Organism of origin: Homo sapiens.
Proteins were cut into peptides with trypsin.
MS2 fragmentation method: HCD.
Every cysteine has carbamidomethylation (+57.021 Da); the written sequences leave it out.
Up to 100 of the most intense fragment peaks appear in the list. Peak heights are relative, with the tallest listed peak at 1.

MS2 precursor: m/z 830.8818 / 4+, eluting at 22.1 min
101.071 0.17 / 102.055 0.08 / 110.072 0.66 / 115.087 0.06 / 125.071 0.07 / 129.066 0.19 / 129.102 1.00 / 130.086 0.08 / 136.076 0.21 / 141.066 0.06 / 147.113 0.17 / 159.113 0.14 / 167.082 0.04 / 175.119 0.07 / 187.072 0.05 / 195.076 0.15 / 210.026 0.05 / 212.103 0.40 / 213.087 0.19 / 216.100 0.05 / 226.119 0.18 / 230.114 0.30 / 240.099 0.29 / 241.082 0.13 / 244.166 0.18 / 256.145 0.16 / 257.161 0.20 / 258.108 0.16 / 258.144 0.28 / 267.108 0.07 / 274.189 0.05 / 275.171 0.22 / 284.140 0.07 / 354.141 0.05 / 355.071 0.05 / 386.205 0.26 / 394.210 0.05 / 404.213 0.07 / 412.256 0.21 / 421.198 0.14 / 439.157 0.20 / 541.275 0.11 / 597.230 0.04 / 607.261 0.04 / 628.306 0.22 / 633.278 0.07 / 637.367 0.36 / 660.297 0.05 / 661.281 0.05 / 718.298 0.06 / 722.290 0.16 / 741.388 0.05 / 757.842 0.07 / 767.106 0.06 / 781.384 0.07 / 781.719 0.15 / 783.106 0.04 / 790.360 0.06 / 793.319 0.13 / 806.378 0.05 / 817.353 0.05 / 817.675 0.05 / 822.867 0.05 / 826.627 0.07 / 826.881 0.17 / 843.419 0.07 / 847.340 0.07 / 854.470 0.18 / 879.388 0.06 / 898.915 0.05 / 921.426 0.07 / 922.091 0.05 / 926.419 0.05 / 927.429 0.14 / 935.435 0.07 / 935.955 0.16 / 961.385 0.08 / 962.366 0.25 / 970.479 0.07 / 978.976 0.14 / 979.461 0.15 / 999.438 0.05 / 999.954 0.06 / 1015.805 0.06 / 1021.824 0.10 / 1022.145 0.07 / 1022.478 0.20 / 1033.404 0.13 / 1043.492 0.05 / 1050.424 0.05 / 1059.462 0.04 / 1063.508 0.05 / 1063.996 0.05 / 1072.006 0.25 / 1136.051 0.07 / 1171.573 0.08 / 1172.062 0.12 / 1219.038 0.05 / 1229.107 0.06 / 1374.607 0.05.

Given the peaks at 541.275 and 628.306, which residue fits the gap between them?
gap=87.031; residue=serine (S); residue mass=87.032

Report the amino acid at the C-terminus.
Lysine [K].

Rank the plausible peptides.
QEPWHGEN[Deamidated]AKGESGQSTNREQDLLSHEQK
Est. probability: 0.99

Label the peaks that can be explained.
a1 at 101.071 | imm. E at 102.055 | imm. H at 110.072 | y1-H2O at 129.102 | y1-NH3 at 130.086 | y1 at 147.113 | internal GE at 187.072 | internal QS at 216.100 | a2 at 230.114 | b2-H2O at 240.099 | b2-NH3 at 241.082 | internal PW-CO at 256.145 | y2-H2O at 257.161 | b2 at 258.108 | y2-NH3 at 258.144 | internal HE at 267.108 | y2 at 275.171 | internal PW at 284.140 | internal SHE at 354.141 | y3-H2O at 386.205 | y3 at 404.213 | internal PWH at 421.198 | internal HGEN[Deamidated] at 439.157 | y4 at 541.275 | internal PWHGE at 607.261 | y5 at 628.306 | b5-H2O at 660.297 | b5-NH3 at 661.281 | b6-NH3 at 718.298 | internal PWHGEN[Deamidated] at 722.290 | y6 at 741.388 | y21^3+ at 781.384 | y21^3+ isotope at 781.719 | p-NH3^4+ at 826.627 | p-NH3^4+ isotope at 826.881 | b7-NH3 at 847.340 | y7 at 854.470 | b25^3+ at 927.429 | b8-H2O at 961.385 | b8-NH3 at 962.366 | y17^2+ at 978.976 | y27^3+ at 1021.824 | b9-NH3 at 1033.404 | y18^2+ at 1043.492 | b9 at 1050.424 | y19-NH3^2+ at 1063.508 | y19^2+ at 1072.006 | y20^2+ at 1136.051 | y21^2+ at 1171.573

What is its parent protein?
Semenogelin-1 (SEMG1, P04279), residues 395 to 423.